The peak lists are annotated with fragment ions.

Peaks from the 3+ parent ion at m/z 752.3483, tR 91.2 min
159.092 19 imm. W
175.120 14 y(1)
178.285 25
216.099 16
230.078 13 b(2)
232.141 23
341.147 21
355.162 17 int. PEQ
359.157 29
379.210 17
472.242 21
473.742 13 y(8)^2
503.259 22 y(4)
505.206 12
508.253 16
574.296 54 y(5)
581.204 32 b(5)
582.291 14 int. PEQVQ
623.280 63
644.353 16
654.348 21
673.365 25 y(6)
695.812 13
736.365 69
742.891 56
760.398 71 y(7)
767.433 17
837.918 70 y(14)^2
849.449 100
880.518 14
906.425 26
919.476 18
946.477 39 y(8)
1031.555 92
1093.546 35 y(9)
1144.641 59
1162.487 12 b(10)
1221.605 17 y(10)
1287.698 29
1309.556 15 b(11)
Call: NDYGMPEQVQFWSVADNVR
Certainty: confident
Other possibilities: none close
Modifications: none
Elemental formula: C99H143N27O32S
Monoisotopic mass: 2254.0113 Da
Precursor mass error: +5.2 ppm
Explained intensity: 39%
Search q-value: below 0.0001
From protein: USG-1 protein (usg, P08390)
Organism: Escherichia coli
Stretches of unproven order: N1-D2, Y3-M5, P6-V9, D16-V18

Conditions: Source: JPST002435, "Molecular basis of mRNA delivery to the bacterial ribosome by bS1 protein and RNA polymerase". The sample originates from Escherichia coli. Conditions of this sample: fraction: peptide SEC fraction 10. Protein digestion was performed with trypsin. MS2 spectra: HCD, acquired on Orbitrap Fusion Lumos.